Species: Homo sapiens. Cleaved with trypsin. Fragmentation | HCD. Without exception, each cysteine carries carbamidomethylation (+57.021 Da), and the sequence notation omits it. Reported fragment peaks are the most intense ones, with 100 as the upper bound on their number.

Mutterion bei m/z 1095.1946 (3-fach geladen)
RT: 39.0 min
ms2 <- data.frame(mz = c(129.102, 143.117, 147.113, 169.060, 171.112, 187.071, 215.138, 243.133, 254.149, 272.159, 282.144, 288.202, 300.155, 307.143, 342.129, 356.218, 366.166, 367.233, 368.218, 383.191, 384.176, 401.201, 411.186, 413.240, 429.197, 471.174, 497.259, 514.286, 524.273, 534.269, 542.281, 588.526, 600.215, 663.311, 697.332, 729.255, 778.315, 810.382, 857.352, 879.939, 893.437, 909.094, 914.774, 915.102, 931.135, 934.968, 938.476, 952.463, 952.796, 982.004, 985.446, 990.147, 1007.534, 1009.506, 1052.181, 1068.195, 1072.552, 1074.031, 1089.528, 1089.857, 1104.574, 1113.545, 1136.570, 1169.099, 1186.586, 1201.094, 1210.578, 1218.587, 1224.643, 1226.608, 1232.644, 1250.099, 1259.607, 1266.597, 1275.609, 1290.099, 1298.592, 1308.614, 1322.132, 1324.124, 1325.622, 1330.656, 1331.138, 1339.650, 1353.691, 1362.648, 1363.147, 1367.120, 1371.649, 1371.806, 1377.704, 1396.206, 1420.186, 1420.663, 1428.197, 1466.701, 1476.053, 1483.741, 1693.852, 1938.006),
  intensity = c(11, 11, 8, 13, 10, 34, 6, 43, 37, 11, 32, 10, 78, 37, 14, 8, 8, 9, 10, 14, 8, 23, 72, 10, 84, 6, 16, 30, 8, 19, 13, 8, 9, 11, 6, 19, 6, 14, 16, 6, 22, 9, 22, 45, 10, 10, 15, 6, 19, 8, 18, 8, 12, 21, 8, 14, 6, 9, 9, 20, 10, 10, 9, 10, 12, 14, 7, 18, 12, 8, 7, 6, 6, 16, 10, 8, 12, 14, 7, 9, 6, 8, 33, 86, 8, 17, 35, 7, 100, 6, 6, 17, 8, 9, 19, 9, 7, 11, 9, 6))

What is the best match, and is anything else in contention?
EGLELPEDEEEKKKM[+15.9949]EESKAKFENLCK (secure, 99%)

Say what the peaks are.
y22(2+): 1371.649
y22-CH4SO(2+): 1339.650
b4: 429.197
b3: 300.155
b4-H2O: 411.186
int(LE): 243.133
y2: 307.143
y22-NH3(2+): 1363.147
b2: 187.071
b3-H2O: 282.144
a5: 514.286
a4: 401.201
y8: 1009.506
parent-NH3(3+)+i: 1089.857
y23(2+): 1428.197
int(PEDEEE): 729.255
y4: 534.269
y22-H2O(2+): 1362.648
y7: 938.476
int(PED): 342.129
y6: 810.382
y19(2+): 1201.094
b2-H2O: 169.060
b5: 542.281
y16(2+): 1007.534
y10: 1224.643
y1-H2O: 129.102
y5: 663.311
int(GL-CO): 143.117
a3: 272.159
int(GLEL): 413.240
int(GL): 171.112
y18-CH4SO(2+): 1104.574
y15-NH3(2+): 934.968
int(PEDEE): 600.215
y18(2+): 1136.570
y14-CH4SO: 1693.852
parent-NH3(3+): 1089.528
b5-H2O: 524.273
y11: 1353.691
y1: 147.113
int(LEL): 356.218
y26(3+): 1052.181
int(PEDE): 471.174
int(LE-CO): 215.138
y20-NH3(2+): 1250.099